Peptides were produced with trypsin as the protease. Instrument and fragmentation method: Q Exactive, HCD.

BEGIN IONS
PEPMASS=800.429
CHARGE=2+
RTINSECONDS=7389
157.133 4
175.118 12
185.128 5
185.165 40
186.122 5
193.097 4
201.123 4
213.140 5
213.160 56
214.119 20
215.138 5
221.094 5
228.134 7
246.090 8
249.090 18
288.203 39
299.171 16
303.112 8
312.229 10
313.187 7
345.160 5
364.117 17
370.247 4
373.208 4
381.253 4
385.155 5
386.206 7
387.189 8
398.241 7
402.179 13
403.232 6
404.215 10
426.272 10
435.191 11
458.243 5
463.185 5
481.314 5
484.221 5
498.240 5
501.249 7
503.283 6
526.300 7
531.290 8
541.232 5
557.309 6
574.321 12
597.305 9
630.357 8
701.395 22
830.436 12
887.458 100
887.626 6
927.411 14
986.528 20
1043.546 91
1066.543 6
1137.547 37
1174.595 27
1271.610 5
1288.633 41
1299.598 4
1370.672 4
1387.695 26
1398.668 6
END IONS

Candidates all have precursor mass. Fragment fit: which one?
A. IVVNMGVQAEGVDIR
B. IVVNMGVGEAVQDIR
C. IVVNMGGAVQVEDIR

The peptide is IVVNMGVGEAVQDIR (B). Ion matches (b and y): 13 for A, 17 for B and 12 for C.

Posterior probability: 99%
Matched peaks: 887.458 is y8, 1043.546 is y10, 213.160 is b2, 1288.633 is y12, 185.165 is a2, 288.203 is y2, 1174.595 is y11, 1387.695 is y13, 701.395 is y6, 986.528 is y9, 214.119 is VN internal, 299.171 is AVQ internal, 402.179 is VNMG internal, 830.436 is y7, 175.118 is y1, 426.272 is b4, 312.229 is b3, 597.305 is b6-17, 531.290 is y4, 246.090 is NM internal, 303.112 is NMG internal, 630.357 is y5, 228.134 is VQ internal, 386.206 is y3-17, 313.187 is VVN internal, 557.309 is b5, 403.232 is y3, 1271.610 is y12-17, 345.160 is VNM internal, 186.122 is VN-28 internal, 1370.672 is y13-17